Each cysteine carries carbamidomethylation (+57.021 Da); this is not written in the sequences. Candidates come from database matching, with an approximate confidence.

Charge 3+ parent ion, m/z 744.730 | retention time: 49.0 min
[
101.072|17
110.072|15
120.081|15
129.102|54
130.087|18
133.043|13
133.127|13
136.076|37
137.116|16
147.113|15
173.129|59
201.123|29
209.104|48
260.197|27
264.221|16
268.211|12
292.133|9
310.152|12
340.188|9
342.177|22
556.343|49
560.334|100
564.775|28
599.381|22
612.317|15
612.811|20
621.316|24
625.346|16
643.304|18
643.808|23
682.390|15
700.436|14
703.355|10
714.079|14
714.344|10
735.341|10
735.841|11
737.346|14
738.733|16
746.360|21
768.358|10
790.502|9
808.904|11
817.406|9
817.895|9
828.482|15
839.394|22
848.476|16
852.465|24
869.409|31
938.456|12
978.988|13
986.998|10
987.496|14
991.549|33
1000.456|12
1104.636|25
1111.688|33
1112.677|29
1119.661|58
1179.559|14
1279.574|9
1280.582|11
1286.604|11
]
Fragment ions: y1 147.113, y2 260.197, y5 599.381, y6 700.436, y7 828.482, y8 991.549, y9 1104.636, y11++ 682.390, b5 625.346, b7 869.409, b8 1000.456, b9++ 564.775, b10++ 621.316, b13++ 817.406, b16++ 986.998, y1-H2O 129.102, y1-NH3 130.087, b10-H2O++ 612.317, b10-NH3++ 612.811, b13-NH3++ 808.904, a1 101.072, parent-H2O+++ 738.733, int. PLE 340.188, imm. Y 136.076, b16++ M+1 987.496
Candidate: QRKPDEDMKLYQTPLELK
Confidence in the match: 99%
Other possibilities: none in contention
Formula: C98H162N26O31S
Calculated mass: 2231.1620 Da
Share of listed intensity explained: 38%
Backbone bonds with an ion: 10 of 17
Taxon: Homo sapiens
Observed mass: 2231.168 Da
Residues the ladder does not order: Q1-D5, E6-D7, P14-E16

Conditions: Taxonomy: Homo sapiens. Sample conditions: extract: whole proteome; method: triplex SILAC (light/medium/heavy), basic reversed-phase fractionation, Q Exactive; silac mix: light DMSO, medium lenalidomide 1 uM, heavy lenalidomide 10 uM; fraction: 04. The peptides result from digestion with trypsin. The fragments were produced by HCD.